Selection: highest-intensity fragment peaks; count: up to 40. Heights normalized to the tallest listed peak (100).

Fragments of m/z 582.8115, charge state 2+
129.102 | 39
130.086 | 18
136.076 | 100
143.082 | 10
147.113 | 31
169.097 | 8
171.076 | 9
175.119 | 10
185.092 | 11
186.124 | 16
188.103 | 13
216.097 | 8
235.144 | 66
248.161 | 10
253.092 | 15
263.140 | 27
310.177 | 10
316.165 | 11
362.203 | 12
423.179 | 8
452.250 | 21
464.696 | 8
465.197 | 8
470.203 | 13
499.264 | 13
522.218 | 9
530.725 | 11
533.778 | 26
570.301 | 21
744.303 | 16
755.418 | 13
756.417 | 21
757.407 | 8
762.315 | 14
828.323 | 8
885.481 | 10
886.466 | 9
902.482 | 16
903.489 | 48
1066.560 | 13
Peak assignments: y1 +K (147.113); y2 +T (248.161); y3 +N (362.203); y4 +H (499.264); y5 +A (570.301); y6 +K(cam) (755.418); y7 +F (902.482); b2 +VY (263.140); y1-H2O (129.102); y1-NH3 (130.086); a2 (235.144); int. NT-CO (188.103); int. NT (216.097); imm. Y (136.076)
ID: VYFK(cam)AHNTK [good, 90%]
Precursor mass error: -0.3 ppm
Backbone bonds with an ion: 7 of 8
Neutral mass: 1163.608 Da
Order taken from the database: V1-Y2

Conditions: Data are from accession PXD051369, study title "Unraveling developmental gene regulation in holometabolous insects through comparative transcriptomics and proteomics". Taxon: Bombyx mori. Experimental condition: material: whole animal; time: egg, freshly laid (white); stage: egg. The sample was digested using trypsin. These are HCD spectra acquired on Orbitrap Exploris 480.